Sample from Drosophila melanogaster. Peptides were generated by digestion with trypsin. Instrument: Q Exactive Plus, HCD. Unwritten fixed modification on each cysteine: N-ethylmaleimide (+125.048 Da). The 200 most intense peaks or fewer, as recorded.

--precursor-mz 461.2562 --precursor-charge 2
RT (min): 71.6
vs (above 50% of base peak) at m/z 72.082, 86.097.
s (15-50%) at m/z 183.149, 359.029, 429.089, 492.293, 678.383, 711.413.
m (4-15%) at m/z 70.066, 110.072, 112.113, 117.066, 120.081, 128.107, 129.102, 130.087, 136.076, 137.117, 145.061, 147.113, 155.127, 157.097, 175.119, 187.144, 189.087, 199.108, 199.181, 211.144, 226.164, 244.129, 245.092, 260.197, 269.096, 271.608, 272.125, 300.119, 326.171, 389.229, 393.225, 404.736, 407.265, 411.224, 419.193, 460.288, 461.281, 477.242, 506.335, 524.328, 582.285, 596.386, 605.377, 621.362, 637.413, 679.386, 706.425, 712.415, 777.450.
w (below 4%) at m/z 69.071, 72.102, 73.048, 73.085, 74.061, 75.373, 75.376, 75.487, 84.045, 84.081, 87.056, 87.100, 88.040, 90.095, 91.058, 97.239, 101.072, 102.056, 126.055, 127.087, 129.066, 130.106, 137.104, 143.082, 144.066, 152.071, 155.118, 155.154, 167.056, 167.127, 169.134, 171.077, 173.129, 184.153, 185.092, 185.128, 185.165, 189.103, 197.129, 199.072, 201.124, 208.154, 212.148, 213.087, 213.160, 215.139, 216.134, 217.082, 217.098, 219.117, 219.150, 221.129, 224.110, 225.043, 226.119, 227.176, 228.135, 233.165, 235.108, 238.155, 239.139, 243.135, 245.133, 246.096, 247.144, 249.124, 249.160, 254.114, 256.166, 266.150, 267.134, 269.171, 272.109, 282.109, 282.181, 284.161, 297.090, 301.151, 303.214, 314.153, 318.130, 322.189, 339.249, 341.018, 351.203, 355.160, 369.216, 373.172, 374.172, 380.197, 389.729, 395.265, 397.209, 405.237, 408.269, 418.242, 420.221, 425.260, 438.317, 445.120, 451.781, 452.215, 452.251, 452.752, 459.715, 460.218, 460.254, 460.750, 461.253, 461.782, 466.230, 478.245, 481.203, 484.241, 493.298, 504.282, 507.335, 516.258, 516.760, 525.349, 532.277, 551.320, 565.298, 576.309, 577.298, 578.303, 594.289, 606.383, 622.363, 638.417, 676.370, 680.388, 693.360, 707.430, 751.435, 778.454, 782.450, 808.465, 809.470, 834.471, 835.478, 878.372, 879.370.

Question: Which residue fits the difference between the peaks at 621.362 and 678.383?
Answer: Here the gap is 57.021, a match for glycine (G) with its residue mass of 57.021.

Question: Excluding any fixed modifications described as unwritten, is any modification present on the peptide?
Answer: Yes, specifically deamidation on N5.

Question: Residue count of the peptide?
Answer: Length: 9 residues.

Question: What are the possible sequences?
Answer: SGVGN[Deamidated]VFIK (99%)

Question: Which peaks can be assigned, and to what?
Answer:
72.08  imm(V)
73.09  imm(V) M+1
84.08  imm(K-NH3)
86.10  imm(L/I)
87.10  imm(L/I) M+1
117.07  a2
120.08  imm(F)
129.10  y1-H2O
130.09  y1-NH3
130.11  y1-H2O M+1
145.06  b2
147.11  y1
157.10  internal-GV
216.13  a3
219.15  internal-VF-CO
226.12  b3-H2O
244.13  b3
245.13  b3 M+1
247.14  internal-VF
260.20  y2
272.13  internal-VGN[Deamidated]
301.15  b4
389.23  y7 2+
389.73  y7 2+ M+1
407.27  y3
408.27  y3 M+1
419.19  internal-GN[Deamidated]VF
452.25  precursor-H2O 2+
461.25  precursor 2+
506.34  y4
507.34  y4 M+1
621.36  y5
622.36  y5 M+1
678.38  y6
679.39  y6 M+1
680.39  y6 M+2
777.45  y7
778.45  y7 M+1
834.47  y8
835.48  y8 M+1

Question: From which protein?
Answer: Polyadenylate-binding protein (pAbp, P21187), residues 87 to 95.